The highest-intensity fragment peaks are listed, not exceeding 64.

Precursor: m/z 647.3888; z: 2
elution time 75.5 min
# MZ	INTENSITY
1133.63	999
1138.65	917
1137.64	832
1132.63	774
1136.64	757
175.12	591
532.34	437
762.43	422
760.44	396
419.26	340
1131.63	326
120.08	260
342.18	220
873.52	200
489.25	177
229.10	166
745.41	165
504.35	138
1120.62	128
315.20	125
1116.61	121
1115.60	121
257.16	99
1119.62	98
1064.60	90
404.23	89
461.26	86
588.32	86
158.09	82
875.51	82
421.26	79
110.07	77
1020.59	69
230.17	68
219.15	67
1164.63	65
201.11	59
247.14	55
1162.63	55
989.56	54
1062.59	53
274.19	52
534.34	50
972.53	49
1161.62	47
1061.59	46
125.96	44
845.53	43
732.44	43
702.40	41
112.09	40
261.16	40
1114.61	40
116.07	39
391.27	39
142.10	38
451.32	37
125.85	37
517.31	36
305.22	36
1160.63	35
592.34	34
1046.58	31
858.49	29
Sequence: [TMTpro]-NIPMLFVR - 99%
Modified residues: a TMTpro tag on the N-terminus
Monoisotopic mass: 1292.7600 Da
Precursor error: +2.4 ppm
Explained intensity: 39%
Cleavages seen: 6 of 7
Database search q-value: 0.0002
Species: Homo sapiens
Peak annotations: y1 (175.12), y2 (274.19), y3 (421.26), y4 (534.34), y6 (762.43), y7 (875.51), b1 (419.26), b2 (532.34), b4 (760.44), b5 (873.52), b6 (1020.59), y1-NH3 (158.09), y2-NH3 (257.16), y3-NH3 (404.23), y4-NH3 (517.31), y6-NH3 (745.41), y7-NH3 (858.49), a1 (391.27), a2 (504.35), a4 (732.44), a5 (845.53), internal IPM (342.18), internal PMLF (489.25), internal PMLFV (588.32), imm(R-NH3) (112.09), imm(F) (120.08), whole tag (305.22)

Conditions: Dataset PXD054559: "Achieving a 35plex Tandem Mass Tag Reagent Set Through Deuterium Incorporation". The sample comes from Homo sapiens. Sample conditions: material: cells. Peptides were produced with trypsin as the protease. Fragmentation was carried out by HCD.